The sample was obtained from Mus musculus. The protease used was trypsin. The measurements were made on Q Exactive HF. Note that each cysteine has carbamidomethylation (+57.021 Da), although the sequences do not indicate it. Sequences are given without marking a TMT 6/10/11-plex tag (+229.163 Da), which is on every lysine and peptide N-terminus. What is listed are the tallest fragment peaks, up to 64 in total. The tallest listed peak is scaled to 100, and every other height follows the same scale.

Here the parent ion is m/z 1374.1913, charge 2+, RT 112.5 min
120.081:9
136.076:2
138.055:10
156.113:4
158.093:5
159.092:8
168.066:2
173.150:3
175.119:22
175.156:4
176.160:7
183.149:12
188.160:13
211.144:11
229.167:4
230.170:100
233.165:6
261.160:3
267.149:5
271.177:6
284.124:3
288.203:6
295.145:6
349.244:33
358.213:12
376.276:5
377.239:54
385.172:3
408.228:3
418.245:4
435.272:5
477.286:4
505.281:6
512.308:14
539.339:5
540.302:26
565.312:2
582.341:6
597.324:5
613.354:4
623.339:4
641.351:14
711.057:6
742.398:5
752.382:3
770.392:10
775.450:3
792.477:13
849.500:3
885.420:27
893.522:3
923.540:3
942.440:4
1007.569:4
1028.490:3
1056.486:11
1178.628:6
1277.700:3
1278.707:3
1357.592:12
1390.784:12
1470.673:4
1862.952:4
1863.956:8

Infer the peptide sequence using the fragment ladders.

With m/z 1374.1913 and charge 2+, the precursor has a neutral mass of 2746.368 Da.

y ladder, starting at 19.018 for water plus a proton, read from the C-terminus:
y1 175.119: +156.101 = R
y2 288.203: +113.084 = L/I
y3 435.272: +147.069 = F
y4 582.341: +147.069 = F
y6 792.477: +210.136 = a gap that could be L/I + P
y7 893.522: +101.045 = T
y8 1007.569: +114.047 = N
y10 1178.628: +171.059 = a gap that could be G + N
y11 1277.700: +99.072 = V
y12 1390.784: +113.084 = L/I
y 1862.952: +472.168 = unidentified residues
Last y -> MH+ (whole peptide): 884.42 = unidentified residues

b series, reading in from the N-terminus, initial value a proton (1.007):
b1 377.239: +376.232 = F with the terminal +229.16
b2 540.302: +163.063 = Y
b3 641.351: +101.049 = T
b4 770.392: +129.041 = E
b5 885.420: +115.028 = D
b6 942.440: +57.020 = G
b7 1056.486: +114.046 = N
b9 1357.592: +301.106 = a gap that could be D + W
b10 1470.673: +113.081 = L/I

Sequence with mass gaps: FYTEDGN[301.106]LV[171.059]NT[210.136]FFLR. Mass does not tell L from I, so L stands for either.

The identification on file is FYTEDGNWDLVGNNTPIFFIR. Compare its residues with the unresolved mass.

WD accounts for the 301.106 gap (calc. 301.106).
GN accounts for the 171.059 gap (calc. 171.064).
PI accounts for the 210.136 gap (calc. 210.137).
Peptide mass: 2746.359 Da (calculated).

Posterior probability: 0.99
Marked peaks:
  120.08 immonium F
  136.08 immonium Y
  158.09 y1-NH3
  159.09 immonium W
  175.12 y1
  183.15 internal-PI-CO
  211.14 internal-PI
  230.17 cleaved tag
  233.17 internal-IF-CO
  261.16 internal-IF
  267.15 internal-FF-CO
  271.18 y2-NH3
  288.20 y2
  295.15 internal-FF
  349.24 a1
  358.21 internal-PIF
  377.24 b1
  408.23 internal-IFF
  418.25 y3-NH3
  435.27 y3
  505.28 internal-PIFF
  512.31 a2
  540.30 b2
  565.31 y4-NH3
  582.34 y4
  613.35 a3
  623.34 b3-H2O
  641.35 b3
  742.40 a4
  752.38 b4-H2O
  770.39 b4
  775.45 y6-NH3
  792.48 y6
  885.42 b5
  893.52 y7
  942.44 b6
  1007.57 y8
  1028.49 a7
  1056.49 b7
  1178.63 y10
  1277.70 y11
  1278.71 y11 M+1
  1357.59 b9
  1390.78 y12
  1470.67 b10
  1862.95 y16
  1863.96 y16 M+1